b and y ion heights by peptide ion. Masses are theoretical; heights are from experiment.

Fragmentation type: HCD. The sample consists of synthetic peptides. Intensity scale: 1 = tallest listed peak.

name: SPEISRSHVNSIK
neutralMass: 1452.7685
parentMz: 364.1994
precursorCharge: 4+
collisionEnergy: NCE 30
m_z: [147.113, 185.092, 260.197, 314.135, 347.229, 369.856, 380.888, 456.253, 461.272, 497.259, 514.286, 554.281, 560.340, 570.828, 635.349]
I: [1.00, 0.18, 0.21, 0.05, 0.30, 0.16, 0.20, 0.25, 0.58, 0.36, 0.42, 0.41, 0.20, 0.50, 0.68]
label: ["y1", "b2", "y2", "b3", "y3", "b10^3", "y10^3", "y12^3", "y4", "b9^2", "y9^2", "b10^2", "y5", "y10^2", "y11^2"]

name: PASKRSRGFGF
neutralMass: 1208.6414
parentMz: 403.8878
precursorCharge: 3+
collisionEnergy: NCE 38
m_z: [166.086, 169.097, 223.108, 256.129, 314.182, 370.176, 413.720, 420.744, 477.767, 494.278, 521.283, 522.789, 556.802, 583.299, 627.357, 670.331, 826.432]
I: [0.21, 0.05, 0.15, 0.01, 0.01, 0.01, 0.03, 0.01, 0.05, 0.01, 0.27, 0.01, 1.00, 0.02, 0.01, 0.11, 0.01]
label: ["y1", "b2", "y2", "b3", "b6^2", "y3", "y7^2", "b8^2", "y8^2", "b9^2", "y9^2", "b10^2", "y10^2", "y5", "b6", "y6", "y7"]

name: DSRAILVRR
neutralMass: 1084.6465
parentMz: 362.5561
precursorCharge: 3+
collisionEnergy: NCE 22
m_z: [175.119, 203.066, 215.648, 272.148, 272.190, 328.690, 328.732, 331.220, 359.167, 364.250, 430.204, 430.288, 456.275, 543.289, 543.373, 656.373]
I: [0.58, 0.05, 0.12, 0.07, 0.20, 0.09, 0.05, 0.08, 0.09, 0.63, 0.16, 0.19, 1.00, 0.48, 0.08, 0.13]
label: ["y1", "b2", "y3^2", "b5^2", "y4^2", "b6^2", "y5^2", "y2", "b3", "y6^2", "b4", "y3", "b8^2", "b5", "y4", "b6"]

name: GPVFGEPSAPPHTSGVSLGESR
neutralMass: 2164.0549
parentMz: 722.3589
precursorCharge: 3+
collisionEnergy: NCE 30
m_z: [155.081, 175.119, 254.150, 262.151, 401.218, 448.215, 458.240, 565.283, 587.282, 587.288, 613.810, 637.812, 648.331, 662.336, 681.328, 697.855, 741.371, 789.897, 804.421, 854.418, 882.929, 891.453, 956.463, 992.501, 1005.998, 1129.560, 1226.612, 1274.616, 1323.665]
I: [0.46, 0.06, 0.36, 0.10, 0.07, 0.04, 0.02, 0.07, 0.14, 0.14, 0.05, 0.05, 0.07, 1.00, 0.02, 0.08, 0.04, 0.66, 0.06, 0.05, 0.25, 0.11, 0.28, 0.11, 0.05, 0.03, 0.08, 0.02, 0.16]
label: ["b2", "y1", "b3", "y2", "b4", "y4", "b5", "y11^2", "b6", "b12^2", "y12^2", "b13^2", "y6", "y13^2", "b14^2", "y14^2", "y15^2", "y16^2", "y8", "y17^2", "y18^2", "y9", "y19^2", "y10", "y20^2", "y11", "y12", "b13", "y13"]

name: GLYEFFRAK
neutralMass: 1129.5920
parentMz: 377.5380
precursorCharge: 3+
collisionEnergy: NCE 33
m_z: [147.113, 171.113, 218.150, 261.163, 334.698, 374.251, 399.219, 480.751, 521.319, 668.388, 797.430]
I: [0.11, 0.09, 0.04, 0.02, 0.08, 0.12, 0.03, 0.04, 0.37, 1.00, 0.48]
label: ["y1", "b2", "y2", "y4^2", "y5^2", "y3", "y6^2", "y7^2", "y4", "y5", "y6"]

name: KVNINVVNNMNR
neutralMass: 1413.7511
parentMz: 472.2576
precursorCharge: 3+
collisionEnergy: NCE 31
m_z: [175.119, 228.171, 285.174, 289.162, 334.708, 342.214, 374.182, 420.202, 455.298, 534.245, 569.341, 648.288, 668.409, 747.357, 767.477, 881.520]
I: [0.13, 0.02, 0.07, 0.07, 0.02, 0.04, 0.01, 0.11, 0.10, 0.21, 0.26, 1.00, 0.52, 0.16, 0.03, 0.01]
label: ["y1", "b2", "b5^2", "y2", "b6^2", "b3", "y6^2", "y3", "b4", "y4", "b5", "y5", "b6", "y6", "b7", "b8"]

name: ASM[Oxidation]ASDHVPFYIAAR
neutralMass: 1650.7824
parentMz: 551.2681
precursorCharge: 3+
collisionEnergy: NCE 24
m_z: [159.076, 175.119, 215.642, 246.156, 297.174, 306.112, 317.193, 358.637, 377.149, 408.171, 419.235, 430.277, 456.698, 464.181, 468.769, 530.232, 537.298, 579.208, 593.341, 594.812, 611.763, 638.328, 668.306, 673.846, 703.824, 716.267, 740.409, 747.364, 790.880, 815.335, 837.462, 936.530, 1059.456, 1222.520]
I: [0.13, 0.02, 0.04, 0.04, 0.05, 0.07, 0.21, 0.23, 0.04, 0.22, 1.00, 0.25, 0.06, 0.01, 0.04, 0.05, 0.03, 0.01, 0.27, 0.03, 0.05, 0.14, 0.01, 0.39, 0.01, 0.14, 0.09, 0.34, 0.10, 0.18, 0.61, 0.02, 0.05, 0.02]
label: ["b2", "y1", "y4^2", "y2", "y5^2", "b3", "y3", "b7^2", "b4", "b8^2", "y7^2", "y4", "b9^2", "b5", "y8^2", "b10^2", "y9^2", "b6", "y5", "y10^2", "b11^2", "y11^2", "b12^2", "y12^2", "b13^2", "b7", "y6", "y13^2", "y14^2", "b8", "y7", "y8", "b10", "b11"]

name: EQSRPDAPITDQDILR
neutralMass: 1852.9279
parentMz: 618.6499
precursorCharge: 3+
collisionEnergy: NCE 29
m_z: [175.119, 258.108, 288.203, 322.690, 345.140, 380.203, 392.683, 401.287, 430.727, 441.209, 487.269, 497.751, 501.242, 516.314, 535.796, 548.275, 571.314, 598.294, 644.373, 677.354, 713.321, 727.331, 755.405, 759.400, 784.358, 798.921, 840.415, 860.447, 862.950, 881.411, 973.531, 994.495, 1070.584, 1095.543, 1141.621, 1210.570]
I: [0.11, 0.03, 0.07, 0.02, 0.02, 0.02, 0.06, 0.13, 0.06, 0.37, 0.01, 0.04, 0.04, 0.21, 0.18, 0.05, 0.01, 0.01, 0.36, 0.02, 0.13, 0.01, 0.02, 0.39, 0.56, 0.22, 0.01, 1.00, 0.02, 0.01, 0.15, 0.14, 0.06, 0.01, 0.01, 0.01]
label: ["y1", "b2", "y2", "y5^2", "b3", "y6^2", "b7^2", "y3", "y7^2", "b8^2", "y8^2", "b9^2", "b4", "y4", "y9^2", "b10^2", "y10^2", "b5", "y5", "y12^2", "b6", "b13^2", "y13^2", "y6", "b7", "y14^2", "b15^2", "y7", "y15^2", "b8", "y8", "b9", "y9", "b10", "y10", "b11"]

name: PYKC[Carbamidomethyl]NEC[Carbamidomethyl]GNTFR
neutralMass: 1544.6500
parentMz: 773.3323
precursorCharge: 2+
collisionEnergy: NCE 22
m_z: [261.123, 389.218, 549.249, 643.274, 724.806, 754.330, 792.334, 997.416, 1157.446, 1285.541]
I: [0.08, 0.09, 0.08, 1.00, 0.26, 0.19, 0.08, 0.10, 0.64, 0.20]
label: ["b2", "b3", "b4", "y10^2", "y11^2", "y6", "b6", "y8", "y9", "y10"]

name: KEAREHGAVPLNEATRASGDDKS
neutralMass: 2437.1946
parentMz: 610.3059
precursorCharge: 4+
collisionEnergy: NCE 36
m_z: [106.050, 234.145, 258.145, 349.172, 376.196, 404.707, 440.225, 485.283, 487.571, 489.759, 504.241, 520.594, 521.220, 538.286, 568.763, 587.311, 594.828, 608.252, 610.990, 625.784, 640.001, 651.849, 682.326, 697.351, 716.371, 727.693, 730.852, 735.693, 751.385, 751.889, 770.707, 778.391, 780.387, 808.406, 844.416, 879.443, 880.464, 936.438, 978.512, 1007.475, 1250.561]
I: [0.07, 0.15, 0.02, 0.20, 0.13, 0.17, 0.89, 0.01, 0.19, 1.00, 0.04, 0.01, 0.02, 0.11, 0.01, 0.02, 0.13, 0.03, 0.22, 0.15, 0.02, 0.08, 0.09, 0.11, 0.06, 0.06, 0.51, 0.11, 0.06, 0.01, 0.08, 0.01, 0.04, 0.02, 0.03, 0.07, 0.03, 0.01, 0.20, 0.02, 0.03]
label: ["y1", "y2", "b2", "y3", "b6^2", "b7^2", "b8^2", "b4", "y14^3", "b9^2", "y10^2", "y15^3", "y5", "b10^2", "y11^2", "b16^3", "b11^2", "y6", "b17^3", "y12^2", "b18^3", "b12^2", "y13^2", "b20^3", "b13^2", "y21^3", "y14^2", "b21^3", "b6", "b14^2", "y22^3", "b22^3", "y15^2", "b7", "y17^2", "b8", "b16^2", "y9", "b9", "y10", "y12"]

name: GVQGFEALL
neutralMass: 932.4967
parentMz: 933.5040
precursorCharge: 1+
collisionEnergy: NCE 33
m_z: [157.097, 245.186, 285.156, 342.177, 489.246, 618.288, 689.325, 802.409]
I: [0.49, 0.23, 0.81, 1.00, 0.38, 0.27, 0.60, 0.19]
label: ["b2", "y2", "b3", "b4", "b5", "b6", "b7", "b8"]

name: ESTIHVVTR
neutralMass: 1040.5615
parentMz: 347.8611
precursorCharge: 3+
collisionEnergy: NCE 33
m_z: [175.119, 217.082, 276.167, 306.185, 362.727, 375.235, 413.251, 456.767, 474.303, 611.362, 724.446]
I: [0.36, 0.01, 0.23, 0.98, 0.11, 0.68, 0.05, 0.03, 1.00, 0.58, 0.06]
label: ["y1", "b2", "y2", "y5^2", "y6^2", "y3", "y7^2", "y8^2", "y4", "y5", "y6"]